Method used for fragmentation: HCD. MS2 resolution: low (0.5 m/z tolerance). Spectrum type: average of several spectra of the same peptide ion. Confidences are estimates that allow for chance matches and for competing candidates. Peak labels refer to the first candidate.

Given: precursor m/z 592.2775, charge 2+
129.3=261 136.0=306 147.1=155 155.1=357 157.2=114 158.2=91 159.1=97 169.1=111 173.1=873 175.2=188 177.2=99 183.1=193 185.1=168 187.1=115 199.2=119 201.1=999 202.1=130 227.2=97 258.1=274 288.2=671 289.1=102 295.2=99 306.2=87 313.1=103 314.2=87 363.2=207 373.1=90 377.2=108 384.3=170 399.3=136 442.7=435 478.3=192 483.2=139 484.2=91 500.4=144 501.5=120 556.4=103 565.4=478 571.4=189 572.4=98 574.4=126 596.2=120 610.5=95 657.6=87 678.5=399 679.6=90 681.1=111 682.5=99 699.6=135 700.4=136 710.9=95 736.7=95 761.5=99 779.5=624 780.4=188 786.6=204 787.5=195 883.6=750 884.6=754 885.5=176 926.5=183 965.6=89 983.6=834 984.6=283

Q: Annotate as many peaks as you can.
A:
147.1,y1
173.1,a2
183.1,b2-18
201.1,b2
258.1,b3
363.2,y3
377.2,a4
478.3,y4
565.4,y5
678.5,y6
679.6,y6 M+1
761.5,y7-18
779.5,y7
780.4,y7 M+1
926.5,y8
983.6,y9
984.6,y9 M+1

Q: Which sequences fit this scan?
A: AEGFTLSDSEK (confidence 99%)

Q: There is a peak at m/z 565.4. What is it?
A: You are looking at y5 at m/z 565.4, which corresponds to the last 5 residues (SDSEK), charge 1+.

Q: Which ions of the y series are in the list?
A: y1, y3, y4, y5, y6, y7, y8 and y9.

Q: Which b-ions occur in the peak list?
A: b2 and b3.

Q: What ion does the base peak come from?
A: Peak at m/z 201.1, assigned b2: the first 2 residues (AE), charge 1+.